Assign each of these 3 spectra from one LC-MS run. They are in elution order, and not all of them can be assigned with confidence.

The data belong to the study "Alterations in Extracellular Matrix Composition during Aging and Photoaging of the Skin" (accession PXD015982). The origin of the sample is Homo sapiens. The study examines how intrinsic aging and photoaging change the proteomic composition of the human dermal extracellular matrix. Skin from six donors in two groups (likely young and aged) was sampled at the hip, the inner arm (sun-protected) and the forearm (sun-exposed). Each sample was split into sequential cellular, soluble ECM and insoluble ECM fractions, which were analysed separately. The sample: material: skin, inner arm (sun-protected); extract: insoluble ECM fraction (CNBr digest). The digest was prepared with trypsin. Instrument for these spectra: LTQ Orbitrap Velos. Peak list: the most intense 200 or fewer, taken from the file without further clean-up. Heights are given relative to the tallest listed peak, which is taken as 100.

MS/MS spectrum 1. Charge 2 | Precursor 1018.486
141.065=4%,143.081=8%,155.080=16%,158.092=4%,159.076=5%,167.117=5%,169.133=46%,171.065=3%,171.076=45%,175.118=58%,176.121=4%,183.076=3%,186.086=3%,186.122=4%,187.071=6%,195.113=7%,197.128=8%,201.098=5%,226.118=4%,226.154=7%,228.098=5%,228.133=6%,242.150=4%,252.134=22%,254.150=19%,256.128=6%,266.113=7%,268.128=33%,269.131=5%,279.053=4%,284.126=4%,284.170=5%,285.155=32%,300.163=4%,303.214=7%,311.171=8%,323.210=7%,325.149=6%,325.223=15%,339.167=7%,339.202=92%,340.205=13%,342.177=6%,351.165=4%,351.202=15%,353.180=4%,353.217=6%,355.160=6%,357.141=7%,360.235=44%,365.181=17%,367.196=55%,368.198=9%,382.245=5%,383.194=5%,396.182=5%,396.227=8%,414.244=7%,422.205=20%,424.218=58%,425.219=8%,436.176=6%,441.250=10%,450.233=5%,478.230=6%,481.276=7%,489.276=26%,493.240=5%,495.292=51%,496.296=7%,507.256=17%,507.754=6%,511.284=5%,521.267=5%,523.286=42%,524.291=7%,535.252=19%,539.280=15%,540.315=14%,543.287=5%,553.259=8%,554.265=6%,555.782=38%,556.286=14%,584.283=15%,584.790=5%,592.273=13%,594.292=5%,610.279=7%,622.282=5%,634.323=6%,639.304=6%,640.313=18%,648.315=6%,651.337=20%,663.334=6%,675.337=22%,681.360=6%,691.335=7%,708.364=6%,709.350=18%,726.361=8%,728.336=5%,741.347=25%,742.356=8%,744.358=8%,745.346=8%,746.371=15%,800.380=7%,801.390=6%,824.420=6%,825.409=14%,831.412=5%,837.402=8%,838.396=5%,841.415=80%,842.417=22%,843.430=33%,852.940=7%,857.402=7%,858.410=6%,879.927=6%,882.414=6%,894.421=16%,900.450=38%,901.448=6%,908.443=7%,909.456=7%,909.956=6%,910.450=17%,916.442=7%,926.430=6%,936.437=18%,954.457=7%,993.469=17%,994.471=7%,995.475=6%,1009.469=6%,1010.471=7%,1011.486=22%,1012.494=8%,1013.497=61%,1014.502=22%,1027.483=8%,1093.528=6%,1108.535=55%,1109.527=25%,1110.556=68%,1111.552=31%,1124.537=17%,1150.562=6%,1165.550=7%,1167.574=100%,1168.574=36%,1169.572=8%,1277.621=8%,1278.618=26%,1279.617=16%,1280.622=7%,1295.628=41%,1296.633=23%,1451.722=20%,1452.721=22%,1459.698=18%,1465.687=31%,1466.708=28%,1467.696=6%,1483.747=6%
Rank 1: not identified

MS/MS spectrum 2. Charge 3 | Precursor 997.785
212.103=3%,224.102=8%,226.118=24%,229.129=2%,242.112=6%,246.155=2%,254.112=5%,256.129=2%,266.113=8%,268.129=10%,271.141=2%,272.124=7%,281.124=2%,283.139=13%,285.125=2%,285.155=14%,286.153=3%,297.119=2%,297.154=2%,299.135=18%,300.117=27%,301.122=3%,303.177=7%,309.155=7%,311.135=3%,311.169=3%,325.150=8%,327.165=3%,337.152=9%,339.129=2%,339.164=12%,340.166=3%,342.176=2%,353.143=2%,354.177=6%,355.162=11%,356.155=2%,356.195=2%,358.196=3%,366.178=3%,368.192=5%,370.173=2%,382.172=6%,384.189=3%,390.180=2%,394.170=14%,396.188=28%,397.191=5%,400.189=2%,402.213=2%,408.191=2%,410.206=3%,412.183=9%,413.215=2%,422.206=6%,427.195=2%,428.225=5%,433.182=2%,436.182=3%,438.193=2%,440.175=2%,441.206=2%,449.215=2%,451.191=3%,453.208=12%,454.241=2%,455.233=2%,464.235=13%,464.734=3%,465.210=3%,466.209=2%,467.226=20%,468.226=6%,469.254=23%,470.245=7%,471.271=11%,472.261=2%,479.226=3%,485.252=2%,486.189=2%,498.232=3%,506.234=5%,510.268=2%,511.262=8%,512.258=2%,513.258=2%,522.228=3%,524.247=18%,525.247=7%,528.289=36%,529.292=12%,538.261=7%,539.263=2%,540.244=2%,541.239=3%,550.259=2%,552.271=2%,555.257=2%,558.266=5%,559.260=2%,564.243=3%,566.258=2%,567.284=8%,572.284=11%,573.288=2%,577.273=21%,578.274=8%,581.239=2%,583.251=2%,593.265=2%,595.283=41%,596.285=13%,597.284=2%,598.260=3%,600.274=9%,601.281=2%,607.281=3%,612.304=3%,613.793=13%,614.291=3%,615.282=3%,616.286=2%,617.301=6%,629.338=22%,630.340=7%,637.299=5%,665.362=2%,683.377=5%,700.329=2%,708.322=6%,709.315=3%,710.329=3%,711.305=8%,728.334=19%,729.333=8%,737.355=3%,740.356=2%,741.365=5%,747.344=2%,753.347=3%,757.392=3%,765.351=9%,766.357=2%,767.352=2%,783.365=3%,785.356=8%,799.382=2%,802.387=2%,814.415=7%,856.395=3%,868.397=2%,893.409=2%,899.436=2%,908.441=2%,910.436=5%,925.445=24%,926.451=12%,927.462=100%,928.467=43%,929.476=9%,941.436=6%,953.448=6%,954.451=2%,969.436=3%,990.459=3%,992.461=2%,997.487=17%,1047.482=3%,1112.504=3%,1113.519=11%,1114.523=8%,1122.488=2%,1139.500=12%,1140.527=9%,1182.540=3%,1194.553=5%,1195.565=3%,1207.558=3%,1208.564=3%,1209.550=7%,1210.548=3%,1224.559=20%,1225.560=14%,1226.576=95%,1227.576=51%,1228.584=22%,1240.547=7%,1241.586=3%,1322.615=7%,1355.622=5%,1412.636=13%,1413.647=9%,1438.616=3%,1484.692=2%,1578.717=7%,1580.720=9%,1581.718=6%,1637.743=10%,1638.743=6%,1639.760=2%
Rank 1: GPP(+15.99)GAAGAP(+15.99)GP(+15.99)QGFQGP(+15.99)AGEP(+15.99)GEP(+15.99)GQTGPAGAR
Match confidence: 70%
Identified fragments: [(226.118, "int GPA"), (229.129, "y2-NH3"), (242.112, "int P(+15.99)Q"), (246.155, "y2"), (256.129, "int TGP"), (268.129, "b3"), (271.141, "int AAGA"), (283.139, "int GPAG"), (286.153, "y3-NH3"), (297.154, "a4"), (299.135, "int GP(+15.99)Q"), (300.117, "int GEP(+15.99)"), (301.122, "int GEP(+15.99) isotope"), (303.177, "y3"), (325.150, "b4"), (327.165, "int TGPA"), (339.164, "int PP(+15.99)GA"), (340.166, "int PP(+15.99)GA isotope"), (355.162, "int AP(+15.99)GP(+15.99)"), (356.155, "int GP(+15.99)QG"), (368.192, "a5"), (370.173, "int QGP(+15.99)A"), (384.189, "int QTGP"), (390.180, "int GFQG"), (396.188, "b5"), (397.191, "b5 isotope"), (410.206, "int PP(+15.99)GAA"), (412.183, "int P(+15.99)GP(+15.99)Q"), (441.206, "int P(+15.99)GAAGA"), (449.215, "b6-H2O"), (454.241, "y5-NH3"), (455.233, "y10-H2O++"), (464.235, "y10++"), (464.734, "y10++ isotope"), (467.226, "b6"), (468.226, "b6 isotope"), (471.271, "y5"), (506.234, "b7-H2O"), (511.262, "y6-NH3"), (524.247, "b7"), (525.247, "b7 isotope"), (528.289, "y6"), (529.292, "y6 isotope"), (567.284, "a8"), (577.273, "b8-H2O"), (578.274, "b8-H2O isotope"), (595.283, "b8"), (596.285, "b8 isotope"), (597.284, "b8 2nd isotope"), (612.304, "y7-NH3"), (613.793, "y13++"), (614.291, "y13++ isotope"), (629.338, "y7"), (630.340, "y7 isotope"), (737.355, "a10"), (747.344, "b10-H2O"), (757.392, "y8"), (765.351, "b10"), (766.357, "b10 isotope"), (814.415, "y9"), (910.436, "y10-NH3"), (927.462, "y10"), (928.467, "y10 isotope"), (929.476, "y10 2nd isotope"), (1113.519, "y12"), (1114.523, "y12 isotope"), (1208.564, "y13-H2O"), (1209.550, "y13-NH3"), (1210.548, "y13-NH3 isotope"), (1226.576, "y13"), (1227.576, "y13 isotope"), (1228.584, "y13 2nd isotope"), (1355.622, "y14"), (1412.636, "y15"), (1413.647, "y15 isotope"), (1578.717, "y17-H2O")]

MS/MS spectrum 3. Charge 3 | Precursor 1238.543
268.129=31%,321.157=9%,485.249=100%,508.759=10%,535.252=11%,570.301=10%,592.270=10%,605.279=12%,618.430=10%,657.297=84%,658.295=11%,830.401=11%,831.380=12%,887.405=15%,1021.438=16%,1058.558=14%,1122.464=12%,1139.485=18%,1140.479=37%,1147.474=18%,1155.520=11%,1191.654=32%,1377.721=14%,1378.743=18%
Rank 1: GPQGHQGPAGPP(+15.99)GPP(+15.99)GPPGP(+15.99)PGVSGGGYDFGYDGDFYR
Match confidence: 10%
Runners-up: GPQGHQGPAGP(+15.99)P(+15.99)GPPGPPGPP(+15.99)GVSGGGYDFGYDGDFYR (prob. 10%); GPQGHQGPAGPP(+15.99)GPPGPP(+15.99)GP(+15.99)PGVSGGGYDFGYDGDFYR (prob. 10%)
Identified fragments for the leading candidate: [(268.129, "int GPP(+15.99)"), (321.157, "y2-NH3"), (485.249, "y3"), (535.252, "int PP(+15.99)GPP(+15.99)G"), (605.279, "b6"), (657.297, "y5"), (658.295, "y5 isotope"), (830.401, "b9"), (887.405, "b10"), (1021.438, "y19++"), (1122.464, "y9-NH3"), (1139.485, "y9")]